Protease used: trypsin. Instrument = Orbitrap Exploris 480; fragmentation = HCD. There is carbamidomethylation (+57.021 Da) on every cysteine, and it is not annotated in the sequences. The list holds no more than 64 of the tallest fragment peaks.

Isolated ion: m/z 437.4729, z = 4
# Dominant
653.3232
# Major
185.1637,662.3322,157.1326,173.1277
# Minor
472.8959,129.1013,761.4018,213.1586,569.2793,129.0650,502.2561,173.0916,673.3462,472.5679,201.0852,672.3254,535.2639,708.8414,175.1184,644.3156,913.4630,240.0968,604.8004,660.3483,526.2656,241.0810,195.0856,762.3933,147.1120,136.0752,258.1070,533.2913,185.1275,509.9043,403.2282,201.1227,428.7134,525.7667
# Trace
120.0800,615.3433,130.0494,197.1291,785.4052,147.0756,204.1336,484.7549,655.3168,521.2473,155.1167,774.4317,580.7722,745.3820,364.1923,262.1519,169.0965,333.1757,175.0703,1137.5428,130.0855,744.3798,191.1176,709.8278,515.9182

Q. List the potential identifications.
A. LAEQPASHQLHCLSR (prob. 0.99)

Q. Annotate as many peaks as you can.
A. a2 (157.1326) | y1 (175.1184) | b2 (185.1275) | y2 (262.1519) | internal PASHQ (521.2473) | y8 2+ (525.7667) | y8 2+ isotope (526.2656) | y4 (535.2639) | y9 2+ (569.2793) | y10 2+ (604.8004) | y11-H2O 2+ (644.3156) | y11 2+ (653.3232) | y5 (672.3254) | y12-NH3 2+ (708.8414) | y6 (785.4052) | y7 (913.4630) | y9 (1137.5428)

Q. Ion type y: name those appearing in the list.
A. y1, y2, y4, y5, y6, y7, y8, y9, y10 and y11.

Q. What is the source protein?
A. TPR_REGION domain-containing protein (ttc-37, Q9BKR2), residues 769 to 783.

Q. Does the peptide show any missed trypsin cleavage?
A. None present.

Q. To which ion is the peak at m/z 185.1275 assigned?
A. m/z: 185.1275 | Ion: b2 | Description: the first 2 residues (LA), charge 1+